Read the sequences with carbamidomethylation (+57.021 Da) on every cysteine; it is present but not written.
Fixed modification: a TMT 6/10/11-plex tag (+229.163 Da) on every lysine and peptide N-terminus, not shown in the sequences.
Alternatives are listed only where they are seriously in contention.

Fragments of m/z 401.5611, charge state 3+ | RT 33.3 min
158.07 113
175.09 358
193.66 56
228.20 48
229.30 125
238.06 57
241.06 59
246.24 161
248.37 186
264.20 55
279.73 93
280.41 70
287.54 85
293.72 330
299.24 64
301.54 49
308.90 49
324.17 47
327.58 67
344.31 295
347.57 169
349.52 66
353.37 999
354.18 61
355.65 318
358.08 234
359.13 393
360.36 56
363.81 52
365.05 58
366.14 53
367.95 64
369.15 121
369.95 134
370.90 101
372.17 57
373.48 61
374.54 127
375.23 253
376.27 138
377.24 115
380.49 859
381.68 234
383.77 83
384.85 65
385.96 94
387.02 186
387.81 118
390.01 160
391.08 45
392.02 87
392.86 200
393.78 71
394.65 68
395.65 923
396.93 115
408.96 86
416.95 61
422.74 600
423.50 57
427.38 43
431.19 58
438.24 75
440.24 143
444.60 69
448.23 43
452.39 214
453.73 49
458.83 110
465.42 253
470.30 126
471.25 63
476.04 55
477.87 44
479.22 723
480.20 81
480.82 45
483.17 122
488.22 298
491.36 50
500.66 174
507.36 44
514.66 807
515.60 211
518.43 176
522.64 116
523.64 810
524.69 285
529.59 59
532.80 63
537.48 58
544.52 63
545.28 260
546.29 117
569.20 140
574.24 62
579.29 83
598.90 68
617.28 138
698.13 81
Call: RAEEELAR
Match probability: 0.99
Lower-ranked matches: none found
Calculated mass: 1201.6618 Da; Mass error: -0.3 ppm; Intensity explained: 32%; Backbone bonds with an ion: 6 of 7; Measured neutral mass: 1201.661 Da
Marked peaks:
| m/z | ion |
|---|---|
| 395.65 | p-H2O 3+ |
| 514.66 | b7 2+ |
| 479.22 | b6 2+ |
| 422.74 | b5 2+ |
| 359.13 | y3 |
| 175.09 | y1 |
| 293.72 | b3 2+ |
| 488.22 | y4 |
| 358.08 | b4 2+ or a1 |
| 246.24 | y2 |
| 440.24 | b2-NH3 |
| 617.28 | y5 |
| 229.30 | b2 2+ |

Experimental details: Organism: Paratrimastix pyriformis. The sample: material: cells; tmt channels: differential centrifugation subcellular fractions (LOPIT). Protease for the digest: trypsin. Data were collected with CID fragmentation on Orbitrap Fusion. Fragment tolerance: 0.5 m/z.